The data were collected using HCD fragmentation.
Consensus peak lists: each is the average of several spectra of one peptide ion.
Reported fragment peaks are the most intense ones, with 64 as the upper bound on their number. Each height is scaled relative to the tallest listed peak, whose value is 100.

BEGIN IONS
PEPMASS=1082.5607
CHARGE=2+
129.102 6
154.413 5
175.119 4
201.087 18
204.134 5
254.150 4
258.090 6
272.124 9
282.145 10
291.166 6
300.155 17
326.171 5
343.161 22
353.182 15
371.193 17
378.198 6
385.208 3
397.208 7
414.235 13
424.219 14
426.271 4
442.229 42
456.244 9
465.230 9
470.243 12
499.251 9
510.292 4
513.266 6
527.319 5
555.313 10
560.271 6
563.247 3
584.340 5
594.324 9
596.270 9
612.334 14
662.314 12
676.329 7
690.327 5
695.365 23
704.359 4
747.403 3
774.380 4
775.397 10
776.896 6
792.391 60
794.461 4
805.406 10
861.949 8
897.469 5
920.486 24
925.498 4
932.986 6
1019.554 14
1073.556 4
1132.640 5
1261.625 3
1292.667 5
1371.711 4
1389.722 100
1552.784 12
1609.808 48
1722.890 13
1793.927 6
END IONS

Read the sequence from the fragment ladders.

In neutral form, the 2+ precursor at m/z 1082.5607 has a mass of 2163.107 Da.

y series, C-terminal residue first, counted from water plus a proton (19.018):
y2 204.134: +185.116 = a gap that could be G + K
y3 291.166: +87.032 = S
y4 378.198: +87.032 = S
y5 465.230: +87.032 = S
y6 596.270: +131.040 = M
y8 792.391: +196.121 = a gap that could be P + V
y9 920.486: +128.095 = K
y10 1019.554: +99.068 = V
y11 1132.640: +113.086 = L/I
y? 1292.667: +160.027 = a gap that could be C + G
y? 1389.722: +97.055 = P
y? 1552.784: +163.062 = Y
y? 1609.808: +57.024 = G
y? 1722.890: +113.082 = L/I
y? 1793.927: +71.037 = A
Between the last y ion and the whole peptide (MH+): 370.19 = a stretch that the mass alone does not identify

Here is the b series, read from the N-terminus and starting from a proton (1.007):
b2 201.087: +200.080 = a gap that could be A + E, or C + P
b3 300.155: +99.068 = V
b4 371.193: +71.038 = A
b5 442.229: +71.036 = A
b6 555.313: +113.084 = L/I
b7 612.334: +57.021 = G
b8 775.397: +163.063 = Y

What the steps support is [200.080 Da]VAALGYP[160.027 Da]LVK[196.121 Da]MSSS[185.116 Da]; they leave the rest open. Any L could be I.

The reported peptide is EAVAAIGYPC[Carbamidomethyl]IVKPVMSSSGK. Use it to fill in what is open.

200.080 Da is EA, whose residues add up to 200.080.
160.027 Da is C[Carbamidomethyl], whose residues add up to 160.031.
196.121 Da is PV, whose residues add up to 196.121.
185.116 Da is GK, whose residues add up to 185.116.
The whole peptide comes to 2163.107 Da, against 2163.107 measured.

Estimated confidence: secure, 99%
Fragment annotation:
ion	m/z
y1-H2O	129.102
b2	201.087
y2	204.134
internal PC[Carbamidomethyl]	258.090
b3-H2O	282.145
y3	291.166
b3	300.155
b4-H2O	353.182
b4	371.193
y4	378.198
a5	414.235
b5-H2O	424.219
b5	442.229
y5	465.230
internal PC[Carbamidomethyl]IV	470.243
a6	527.319
b6	555.313
a7	584.340
b7-H2O	594.324
y6	596.270
b7	612.334
a8	747.403
y8-H2O	774.380
b8	775.397
y14++	776.896
y8	792.391
y15++	805.406
y16++	861.949
y17++	897.469
y9	920.486
y18++	932.986
y10	1019.554
precursor-H2O++	1073.556
y11	1132.640
y12	1292.667
y13-H2O	1371.711
y13	1389.722
y14	1552.784
y15	1609.808
y16	1722.890
y17	1793.927